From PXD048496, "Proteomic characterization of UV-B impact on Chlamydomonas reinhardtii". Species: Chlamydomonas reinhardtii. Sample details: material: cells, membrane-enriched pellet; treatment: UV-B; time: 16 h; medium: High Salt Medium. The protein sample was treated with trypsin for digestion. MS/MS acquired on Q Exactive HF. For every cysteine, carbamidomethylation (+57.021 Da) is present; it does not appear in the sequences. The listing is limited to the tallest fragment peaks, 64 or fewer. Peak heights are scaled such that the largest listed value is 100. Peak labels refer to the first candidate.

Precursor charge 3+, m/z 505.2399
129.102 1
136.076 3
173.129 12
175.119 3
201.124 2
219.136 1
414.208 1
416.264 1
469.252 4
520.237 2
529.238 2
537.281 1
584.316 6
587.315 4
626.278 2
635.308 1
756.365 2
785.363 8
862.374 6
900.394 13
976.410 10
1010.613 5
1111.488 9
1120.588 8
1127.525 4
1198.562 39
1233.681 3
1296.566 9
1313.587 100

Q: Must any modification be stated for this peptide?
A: No, there is none to report.

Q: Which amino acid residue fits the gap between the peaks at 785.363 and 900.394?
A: Between the peaks lies a gap of 115.031, matching aspartate (D), for which the residue mass is 115.027.

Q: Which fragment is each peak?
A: {"136.076": "immonium Y", "173.129": "a2", "175.119": "y1", "201.124": "b2", "414.208": "DAAR internal", "520.237": "y8-NH3^2+", "785.363": "y6", "900.394": "y7", "1127.525": "y9", "1198.562": "y10", "1296.566": "y11-NH3", "1313.587": "y11"}

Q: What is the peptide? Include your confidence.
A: SIDAARDEGFNYR, firm

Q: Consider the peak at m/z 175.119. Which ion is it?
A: m/z 175.119, ion y1, the last residue (R), charge 1+.

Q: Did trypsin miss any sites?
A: Count: 1. Location: after R6.